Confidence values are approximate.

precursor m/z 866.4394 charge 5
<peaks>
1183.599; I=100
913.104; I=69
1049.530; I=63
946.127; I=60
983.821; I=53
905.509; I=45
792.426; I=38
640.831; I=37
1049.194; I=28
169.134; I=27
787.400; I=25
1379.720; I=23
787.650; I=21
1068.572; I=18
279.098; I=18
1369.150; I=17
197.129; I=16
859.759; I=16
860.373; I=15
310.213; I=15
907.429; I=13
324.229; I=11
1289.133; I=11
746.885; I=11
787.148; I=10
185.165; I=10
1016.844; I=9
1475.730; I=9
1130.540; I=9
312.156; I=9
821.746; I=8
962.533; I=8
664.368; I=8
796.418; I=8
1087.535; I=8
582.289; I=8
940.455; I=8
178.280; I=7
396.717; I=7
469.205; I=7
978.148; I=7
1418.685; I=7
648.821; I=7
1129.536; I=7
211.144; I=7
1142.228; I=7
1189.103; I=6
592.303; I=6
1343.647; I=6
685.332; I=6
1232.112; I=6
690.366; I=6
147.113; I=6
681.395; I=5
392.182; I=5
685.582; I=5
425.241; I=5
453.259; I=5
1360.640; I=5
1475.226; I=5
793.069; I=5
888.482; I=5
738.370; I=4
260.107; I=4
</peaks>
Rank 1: LPIPDQQLYDPVLVC[Carbamidomethyl]NSC[Carbamidomethyl]YEHIQVSRARELMSQQLK
Confidence: 75%
Other contenders: PLIPDQQLYDPVLVC[Carbamidomethyl]NSC[Carbamidomethyl]YEHIQVSRARELMSQQLK [10%]
The peaks leave doubt about the order of one residue pair.
Measured neutral mass: 4327.161 Da
Matched peaks, assuming the first: y1 = 147.113, y16^2 = 962.533, y20^2 = 1232.112, y20^3 = 821.746, y21^2 = 1289.133, y21^3 = 859.759, y22^2 = 1369.150, y22^3 = 913.104, y23^2 = 1418.685, y23^3 = 946.127, y24^2 = 1475.226, y24^3 = 983.821, y25^3 = 1016.844, y26^3 = 1049.194, y27^3 = 1087.535, b2 = 211.144, b3 = 324.229, b6 = 664.368, b7 = 792.426, b8 = 905.509, b9 = 1068.572, b10 = 1183.599, b12 = 1379.720, y22-NH3^2 = 1360.640, b8-NH3 = 888.482, int PV-CO = 169.134, int PV = 197.129, int VC[Carbamidomethyl] = 260.107, int YD = 279.098, int PVL = 310.213, int DPV = 312.156, int LYD = 392.182, int DPVL = 425.241, int PDQQ = 469.205, int PDQQL = 582.289, y26^3 M+1 = 1049.530, y24^2 M+1 = 1475.730

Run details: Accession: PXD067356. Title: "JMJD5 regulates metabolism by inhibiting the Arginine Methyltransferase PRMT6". Organisms in this study: Homo sapiens and Mus musculus. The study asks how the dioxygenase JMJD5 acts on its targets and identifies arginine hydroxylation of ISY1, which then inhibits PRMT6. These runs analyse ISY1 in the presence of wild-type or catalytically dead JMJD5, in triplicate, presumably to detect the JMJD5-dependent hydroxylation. Experimental condition: genotype: JMJD5 wild type. Digestion of the proteins employed trypsin. Note that the data were acquired on Orbitrap Fusion Lumos with HCD fragmentation.